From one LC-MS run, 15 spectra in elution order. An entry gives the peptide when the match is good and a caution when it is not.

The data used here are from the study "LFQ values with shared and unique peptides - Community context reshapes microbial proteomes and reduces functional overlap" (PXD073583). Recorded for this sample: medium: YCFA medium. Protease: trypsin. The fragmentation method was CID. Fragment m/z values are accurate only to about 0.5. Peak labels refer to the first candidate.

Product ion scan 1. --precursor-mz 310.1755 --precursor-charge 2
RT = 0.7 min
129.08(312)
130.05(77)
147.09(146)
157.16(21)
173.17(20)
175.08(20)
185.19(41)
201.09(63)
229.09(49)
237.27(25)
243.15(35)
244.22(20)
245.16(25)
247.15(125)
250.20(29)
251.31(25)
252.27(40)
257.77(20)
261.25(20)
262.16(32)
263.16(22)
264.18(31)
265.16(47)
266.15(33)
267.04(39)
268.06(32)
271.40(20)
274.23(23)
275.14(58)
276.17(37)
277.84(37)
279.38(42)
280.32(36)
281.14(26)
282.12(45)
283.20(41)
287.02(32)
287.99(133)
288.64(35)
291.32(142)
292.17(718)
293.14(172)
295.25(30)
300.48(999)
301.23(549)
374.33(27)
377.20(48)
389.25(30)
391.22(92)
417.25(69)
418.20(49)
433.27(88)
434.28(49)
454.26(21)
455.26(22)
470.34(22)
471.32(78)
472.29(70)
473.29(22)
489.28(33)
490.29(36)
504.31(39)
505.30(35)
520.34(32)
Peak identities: none
Interpretation: unassigned

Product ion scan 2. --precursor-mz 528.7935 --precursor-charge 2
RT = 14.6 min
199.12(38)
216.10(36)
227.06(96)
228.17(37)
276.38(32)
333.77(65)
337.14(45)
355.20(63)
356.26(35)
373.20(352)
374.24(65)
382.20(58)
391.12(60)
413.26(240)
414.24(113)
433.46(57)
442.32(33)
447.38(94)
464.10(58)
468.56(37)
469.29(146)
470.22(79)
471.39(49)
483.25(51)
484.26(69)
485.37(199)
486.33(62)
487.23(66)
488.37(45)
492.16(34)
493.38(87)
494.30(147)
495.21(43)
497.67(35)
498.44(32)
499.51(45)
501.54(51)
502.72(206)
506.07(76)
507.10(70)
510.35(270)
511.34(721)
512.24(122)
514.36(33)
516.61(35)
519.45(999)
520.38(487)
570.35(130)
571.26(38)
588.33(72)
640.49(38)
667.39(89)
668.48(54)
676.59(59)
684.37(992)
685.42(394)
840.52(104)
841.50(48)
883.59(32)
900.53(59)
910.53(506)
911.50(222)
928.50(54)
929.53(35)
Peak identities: none
Interpretation: unidentified

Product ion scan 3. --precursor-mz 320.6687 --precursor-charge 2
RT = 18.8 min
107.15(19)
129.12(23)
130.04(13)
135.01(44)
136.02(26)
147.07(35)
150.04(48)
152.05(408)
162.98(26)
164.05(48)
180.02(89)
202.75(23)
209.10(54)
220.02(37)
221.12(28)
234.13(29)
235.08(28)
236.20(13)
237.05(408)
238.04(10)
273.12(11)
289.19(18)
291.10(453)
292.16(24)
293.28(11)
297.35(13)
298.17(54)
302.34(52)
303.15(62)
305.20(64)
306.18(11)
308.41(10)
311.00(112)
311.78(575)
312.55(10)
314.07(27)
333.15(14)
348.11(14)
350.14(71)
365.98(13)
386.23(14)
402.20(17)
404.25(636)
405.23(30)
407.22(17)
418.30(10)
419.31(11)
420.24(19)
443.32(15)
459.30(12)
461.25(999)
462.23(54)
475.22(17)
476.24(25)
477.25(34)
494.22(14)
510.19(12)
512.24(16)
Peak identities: none
Interpretation: no peptide assigned

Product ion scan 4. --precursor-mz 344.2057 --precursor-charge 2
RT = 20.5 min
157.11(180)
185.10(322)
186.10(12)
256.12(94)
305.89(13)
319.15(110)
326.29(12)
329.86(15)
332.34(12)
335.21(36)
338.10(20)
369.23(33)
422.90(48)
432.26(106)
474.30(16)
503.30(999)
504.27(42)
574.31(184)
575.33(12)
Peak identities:
432.26 y4+
503.30 y5+ +A
574.31 y6+ +A
185.10 b2+ +LA
256.12 b3+ +A
157.11 a2+
335.21 p-H2O++
504.27 y5+ isotope
575.33 y6+ isotope
Interpretation: LAAEGVK
P(correct): 35%
Lower-ranked matches: LALAGDK 30%; another sequence or form 35%
The evidence is split between these peptides.

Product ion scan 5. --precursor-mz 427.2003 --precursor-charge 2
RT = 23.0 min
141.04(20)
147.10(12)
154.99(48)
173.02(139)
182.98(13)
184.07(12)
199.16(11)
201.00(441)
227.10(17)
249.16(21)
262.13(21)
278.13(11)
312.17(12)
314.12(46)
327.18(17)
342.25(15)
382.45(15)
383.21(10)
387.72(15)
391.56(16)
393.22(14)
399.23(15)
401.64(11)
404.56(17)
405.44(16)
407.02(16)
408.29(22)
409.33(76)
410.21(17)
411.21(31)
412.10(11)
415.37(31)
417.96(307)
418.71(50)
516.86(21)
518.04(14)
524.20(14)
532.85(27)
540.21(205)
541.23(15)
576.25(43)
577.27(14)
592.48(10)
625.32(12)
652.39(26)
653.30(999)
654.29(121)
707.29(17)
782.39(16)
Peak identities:
262.13 y2+ +DK
540.21 y4+ +DY
653.30 y5+ +I
201.00 b2+ +AE
314.12 b3+ +I
408.29 y3-NH3+
411.21 b4-H2O+
173.02 a2+
417.96 p-H2O++
412.10 b4-H2O+ isotope
541.23 y4+ isotope
654.29 y5+ isotope
Interpretation: AEIDYDK
P(correct): 75%
Lower-ranked matches: another sequence or form 25%

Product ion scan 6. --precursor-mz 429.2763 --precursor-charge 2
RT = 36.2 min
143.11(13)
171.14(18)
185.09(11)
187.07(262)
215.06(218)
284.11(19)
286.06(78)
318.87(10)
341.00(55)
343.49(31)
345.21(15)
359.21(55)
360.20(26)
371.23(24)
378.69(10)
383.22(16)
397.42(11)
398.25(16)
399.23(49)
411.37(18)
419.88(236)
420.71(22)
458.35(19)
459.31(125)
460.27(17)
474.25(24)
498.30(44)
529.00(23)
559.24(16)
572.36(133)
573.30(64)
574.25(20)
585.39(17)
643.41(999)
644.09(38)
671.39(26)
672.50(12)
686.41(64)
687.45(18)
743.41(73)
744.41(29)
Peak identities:
360.20 y3+ +NVK
459.31 y4+ +V
572.36 y5+ +I
643.41 y6+ +A
215.06 b2+ +TL
286.06 b3+ +A
399.23 b4+ +I
498.30 b5+ +V
187.07 a2+
371.23 a4+
460.27 y4+ isotope
573.30 y5+ isotope
Interpretation: TLAIVNVK
P(correct): 90%
Lower-ranked matches: none close
PTMs: none; Chemical formula: C39H72N10O11; Bonds covered: 4 of 7; Protein match: Glutamine--fructose-6-phosphate aminotransferase [isomerizing] (SAMN02745229_01446, A0A1M5YFY5)

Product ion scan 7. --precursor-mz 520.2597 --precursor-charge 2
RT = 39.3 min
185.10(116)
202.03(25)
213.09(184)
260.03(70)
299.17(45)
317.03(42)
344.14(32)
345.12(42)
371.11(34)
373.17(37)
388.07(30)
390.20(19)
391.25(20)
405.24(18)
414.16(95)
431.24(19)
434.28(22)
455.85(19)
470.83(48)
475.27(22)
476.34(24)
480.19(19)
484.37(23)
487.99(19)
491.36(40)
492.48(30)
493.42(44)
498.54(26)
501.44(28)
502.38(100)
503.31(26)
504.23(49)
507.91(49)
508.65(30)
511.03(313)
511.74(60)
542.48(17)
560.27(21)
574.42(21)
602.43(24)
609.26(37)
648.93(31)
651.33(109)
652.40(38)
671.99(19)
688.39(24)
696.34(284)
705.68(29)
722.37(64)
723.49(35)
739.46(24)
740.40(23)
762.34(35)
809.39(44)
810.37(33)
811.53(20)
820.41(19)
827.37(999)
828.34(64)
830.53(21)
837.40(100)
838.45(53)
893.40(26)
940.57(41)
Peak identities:
609.26 y5+
696.34 y6+ +S
827.37 y7+ +M
414.16 y7++
940.57 y8+ +L
213.09 b2+ +VL
344.14 b3+ +M
431.24 b4+ +S
560.27 b5+ +E
893.40 b8+ +EGF
809.39 y7-H2O+
185.10 a2+
511.03 p-H2O++
828.34 y7+ isotope
Interpretation: VLMSEEGFK
P(correct): 95%
Lower-ranked matches: none close
PTMs: none; Chemical formula: C46H74N10O15S; Bonds covered: 6 of 8; Protein match: Uncharacterized protein (SAMN02745229_03708, A0A1M6EC77)

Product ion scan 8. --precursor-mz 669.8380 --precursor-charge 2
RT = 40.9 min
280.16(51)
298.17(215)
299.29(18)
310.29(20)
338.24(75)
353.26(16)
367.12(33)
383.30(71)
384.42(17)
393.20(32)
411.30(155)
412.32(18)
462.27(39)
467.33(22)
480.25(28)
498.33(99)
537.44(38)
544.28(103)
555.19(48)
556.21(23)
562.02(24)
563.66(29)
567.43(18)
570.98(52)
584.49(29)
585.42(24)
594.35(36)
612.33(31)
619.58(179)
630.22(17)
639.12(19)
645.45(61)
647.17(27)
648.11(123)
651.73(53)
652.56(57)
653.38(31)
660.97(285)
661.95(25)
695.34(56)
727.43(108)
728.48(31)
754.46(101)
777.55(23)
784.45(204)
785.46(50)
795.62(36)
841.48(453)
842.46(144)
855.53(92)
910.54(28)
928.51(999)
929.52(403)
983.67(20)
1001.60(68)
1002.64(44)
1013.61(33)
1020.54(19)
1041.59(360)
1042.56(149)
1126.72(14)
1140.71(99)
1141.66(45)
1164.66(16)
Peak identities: none
Interpretation: no peptide assigned

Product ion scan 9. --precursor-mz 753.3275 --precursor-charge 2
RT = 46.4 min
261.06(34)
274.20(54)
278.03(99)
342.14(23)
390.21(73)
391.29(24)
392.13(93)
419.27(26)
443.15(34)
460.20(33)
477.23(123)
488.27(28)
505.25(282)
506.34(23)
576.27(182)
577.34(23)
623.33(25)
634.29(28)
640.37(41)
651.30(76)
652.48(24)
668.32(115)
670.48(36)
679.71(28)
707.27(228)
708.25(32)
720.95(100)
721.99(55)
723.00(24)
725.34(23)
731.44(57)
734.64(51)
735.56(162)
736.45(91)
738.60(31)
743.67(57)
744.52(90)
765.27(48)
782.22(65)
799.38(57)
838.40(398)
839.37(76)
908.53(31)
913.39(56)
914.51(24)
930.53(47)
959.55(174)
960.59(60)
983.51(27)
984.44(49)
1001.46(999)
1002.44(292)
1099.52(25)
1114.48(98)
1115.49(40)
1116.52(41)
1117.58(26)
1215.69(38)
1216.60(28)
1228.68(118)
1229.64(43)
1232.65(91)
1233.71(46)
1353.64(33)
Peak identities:
390.21 y4+
576.27 y6+ +AD
707.27 y7+ +M
838.40 y8+ +M
1001.46 y9+ +Y
1114.48 y10+ +I
1228.68 y11+ +N
278.03 b2+ +YN
392.13 b3+ +N
668.32 b5+ +IY
799.38 b6+ +M
930.53 b7+ +M
1116.52 b9+ +AD
261.06 b2-NH3+
651.30 b5-NH3+
913.39 b7-NH3+
1099.52 b9-NH3+
477.23 a4+
640.37 a5+
505.25 y5+ or b4+
744.52 p-H2O++
391.29 y4+ isotope
577.34 y6+ isotope
652.48 b5-NH3+ isotope
708.25 y7+ isotope
839.37 y8+ isotope
914.51 b7-NH3+ isotope
1002.44 y9+ isotope
1115.49 y10+ isotope
1117.58 b9+ isotope
1229.64 y11+ isotope
Interpretation: YNNIYMMADSGAR
P(correct): 95%
Lower-ranked matches: none close
PTMs: none; Chemical formula: C63H96N18O21S2; Bonds covered: 7 of 12

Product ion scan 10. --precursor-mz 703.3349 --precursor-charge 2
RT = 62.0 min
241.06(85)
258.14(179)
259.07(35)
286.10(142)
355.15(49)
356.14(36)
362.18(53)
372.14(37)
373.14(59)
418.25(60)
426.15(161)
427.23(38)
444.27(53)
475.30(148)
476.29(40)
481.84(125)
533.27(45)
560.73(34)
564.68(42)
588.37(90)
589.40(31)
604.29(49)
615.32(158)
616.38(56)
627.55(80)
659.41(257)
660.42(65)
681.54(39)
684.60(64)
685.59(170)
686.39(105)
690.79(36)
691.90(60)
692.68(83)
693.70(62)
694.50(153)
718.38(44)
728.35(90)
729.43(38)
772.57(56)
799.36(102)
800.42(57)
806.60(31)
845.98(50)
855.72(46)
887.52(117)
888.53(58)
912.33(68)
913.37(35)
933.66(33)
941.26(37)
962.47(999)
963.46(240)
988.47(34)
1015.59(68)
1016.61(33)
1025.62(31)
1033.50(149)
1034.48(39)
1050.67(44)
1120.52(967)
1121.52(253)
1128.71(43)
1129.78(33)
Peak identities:
418.25 y3+ +GWR
533.27 y4+ +D
604.29 y5+ +A
718.38 y6+ +N
962.47 y8+ +PF
481.84 y8++
1033.50 y9+ +A
1120.52 y10+ +S
286.10 b2+ +WV
373.14 b3+ +S
444.27 b4+ +A
988.47 b9+
1015.59 y9-H2O+
355.15 b3-H2O+
426.15 b4-H2O+
258.14 a2+
694.50 p-H2O++
427.23 b4-H2O+ isotope
963.46 y8+ isotope
1034.48 y9+ isotope
1121.52 y10+ isotope
Interpretation: WVSAPFNADGWR
P(correct): 98%
Lower-ranked matches: none close
PTMs: none; Chemical formula: C66H88N18O17; Bonds covered: 7 of 11; Protein match: Alpha-glucosidase (SAMN02745229_02844, A0A1M5ZZ77)

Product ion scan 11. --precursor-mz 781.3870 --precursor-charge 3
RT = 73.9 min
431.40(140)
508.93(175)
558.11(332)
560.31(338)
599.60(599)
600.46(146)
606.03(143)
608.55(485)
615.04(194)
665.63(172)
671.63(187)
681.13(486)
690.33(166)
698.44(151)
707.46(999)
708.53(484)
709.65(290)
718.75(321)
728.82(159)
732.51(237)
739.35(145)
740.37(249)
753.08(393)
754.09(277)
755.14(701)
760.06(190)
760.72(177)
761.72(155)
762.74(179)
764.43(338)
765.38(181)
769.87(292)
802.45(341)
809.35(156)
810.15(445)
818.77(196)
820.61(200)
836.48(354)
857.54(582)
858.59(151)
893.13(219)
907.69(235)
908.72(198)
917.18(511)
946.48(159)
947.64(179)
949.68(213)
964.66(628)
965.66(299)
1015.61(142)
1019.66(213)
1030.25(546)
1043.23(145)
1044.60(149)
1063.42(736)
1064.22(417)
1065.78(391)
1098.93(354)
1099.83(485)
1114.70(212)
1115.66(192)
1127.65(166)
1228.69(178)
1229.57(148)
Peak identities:
431.40 y4+
560.31 y5+ +E
707.46 y6+ +F
820.61 y7+ +L
907.69 y8+ +S
964.66 y9+ +G
1127.65 y10+ +Y
1228.69 y11+ +T
615.04 y11++
728.82 y13++ +QV
740.37 b7+
1015.61 b9+ +M[+15.9949]Q
1114.70 b10+ +V
558.11 b10++
608.55 b11++ +T
718.75 b13++ +YG
818.77 b15++ +SL
1063.42 b19++
1098.93 b20++ +A
946.48 y9-H2O+
599.60 b11-H2O++
681.13 b12-H2O++
753.08 b14-H2O++
947.64 b17-H2O++ or y9-NH3+
708.53 y6+ isotope
965.66 y9+ isotope
1229.57 y11+ isotope
Interpretation: WTAGPNIM[+15.9949]QVTYGSLFENVAK
P(correct): 99%
Lower-ranked matches: none close
PTMs: oxidation on M8; Chemical formula: C106H160N26O32S; Bonds covered: 13 of 20; Protein match: Long-chain acyl-CoA synthetase (SAMN02745229_02182, A0A1M5ZE16)

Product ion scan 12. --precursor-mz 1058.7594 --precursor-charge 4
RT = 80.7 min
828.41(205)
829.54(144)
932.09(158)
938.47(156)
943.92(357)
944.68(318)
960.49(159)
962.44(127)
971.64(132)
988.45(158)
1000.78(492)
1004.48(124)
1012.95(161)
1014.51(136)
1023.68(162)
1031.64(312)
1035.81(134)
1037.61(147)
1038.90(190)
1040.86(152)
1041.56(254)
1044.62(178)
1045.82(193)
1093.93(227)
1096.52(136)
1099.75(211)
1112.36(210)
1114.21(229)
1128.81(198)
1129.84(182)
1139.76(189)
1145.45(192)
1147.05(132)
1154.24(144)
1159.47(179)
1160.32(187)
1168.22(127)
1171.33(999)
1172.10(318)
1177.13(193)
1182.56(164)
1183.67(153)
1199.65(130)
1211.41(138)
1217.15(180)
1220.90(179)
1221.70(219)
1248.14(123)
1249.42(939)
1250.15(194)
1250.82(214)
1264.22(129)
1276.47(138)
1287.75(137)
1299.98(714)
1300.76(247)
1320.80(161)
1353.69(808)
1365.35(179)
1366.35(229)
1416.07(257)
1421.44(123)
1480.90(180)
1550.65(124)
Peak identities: none
Interpretation: unidentified

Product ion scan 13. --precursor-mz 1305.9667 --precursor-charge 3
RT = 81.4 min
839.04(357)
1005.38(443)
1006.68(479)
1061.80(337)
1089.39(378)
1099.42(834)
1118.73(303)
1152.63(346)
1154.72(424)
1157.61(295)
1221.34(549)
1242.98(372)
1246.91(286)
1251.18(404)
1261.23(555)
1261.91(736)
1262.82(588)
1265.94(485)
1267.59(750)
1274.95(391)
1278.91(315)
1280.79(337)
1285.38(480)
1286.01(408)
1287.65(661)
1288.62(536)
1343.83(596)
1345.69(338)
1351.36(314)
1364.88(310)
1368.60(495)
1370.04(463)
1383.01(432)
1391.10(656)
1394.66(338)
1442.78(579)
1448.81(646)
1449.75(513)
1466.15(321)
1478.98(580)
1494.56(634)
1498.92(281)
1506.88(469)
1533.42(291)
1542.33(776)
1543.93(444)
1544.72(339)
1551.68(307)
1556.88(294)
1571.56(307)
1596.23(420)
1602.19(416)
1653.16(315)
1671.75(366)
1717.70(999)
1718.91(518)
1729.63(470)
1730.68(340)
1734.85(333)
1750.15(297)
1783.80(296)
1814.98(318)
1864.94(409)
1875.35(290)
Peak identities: none
Interpretation: no peptide assigned

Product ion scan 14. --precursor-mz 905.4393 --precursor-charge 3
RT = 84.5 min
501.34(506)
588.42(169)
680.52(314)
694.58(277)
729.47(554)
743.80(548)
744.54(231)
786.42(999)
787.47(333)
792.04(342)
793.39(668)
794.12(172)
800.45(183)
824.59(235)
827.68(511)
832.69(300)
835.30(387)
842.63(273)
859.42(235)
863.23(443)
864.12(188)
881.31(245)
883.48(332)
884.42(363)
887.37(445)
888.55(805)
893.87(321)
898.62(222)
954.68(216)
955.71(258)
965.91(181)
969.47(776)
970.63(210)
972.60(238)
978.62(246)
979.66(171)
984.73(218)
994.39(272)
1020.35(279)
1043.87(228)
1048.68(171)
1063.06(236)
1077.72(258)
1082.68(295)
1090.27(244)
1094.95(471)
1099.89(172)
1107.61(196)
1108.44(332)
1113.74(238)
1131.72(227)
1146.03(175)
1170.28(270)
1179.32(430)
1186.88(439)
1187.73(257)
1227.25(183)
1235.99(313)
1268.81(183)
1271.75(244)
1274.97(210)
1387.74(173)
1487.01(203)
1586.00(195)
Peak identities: none
Interpretation: no peptide assigned

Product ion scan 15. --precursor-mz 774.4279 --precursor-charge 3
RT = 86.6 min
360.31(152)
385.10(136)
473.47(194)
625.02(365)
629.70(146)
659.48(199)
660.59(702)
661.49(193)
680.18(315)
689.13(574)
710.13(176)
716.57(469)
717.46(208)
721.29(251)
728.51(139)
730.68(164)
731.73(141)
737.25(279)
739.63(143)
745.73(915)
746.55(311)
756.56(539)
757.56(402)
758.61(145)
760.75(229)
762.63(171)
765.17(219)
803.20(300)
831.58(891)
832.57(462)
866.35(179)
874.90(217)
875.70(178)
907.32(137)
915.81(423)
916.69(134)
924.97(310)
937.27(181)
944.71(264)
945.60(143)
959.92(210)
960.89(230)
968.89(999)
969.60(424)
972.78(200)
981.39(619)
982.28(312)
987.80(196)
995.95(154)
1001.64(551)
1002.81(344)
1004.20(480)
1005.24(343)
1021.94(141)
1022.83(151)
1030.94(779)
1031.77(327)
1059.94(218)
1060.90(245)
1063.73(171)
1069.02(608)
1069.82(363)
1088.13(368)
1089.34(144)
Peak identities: none
Interpretation: unknown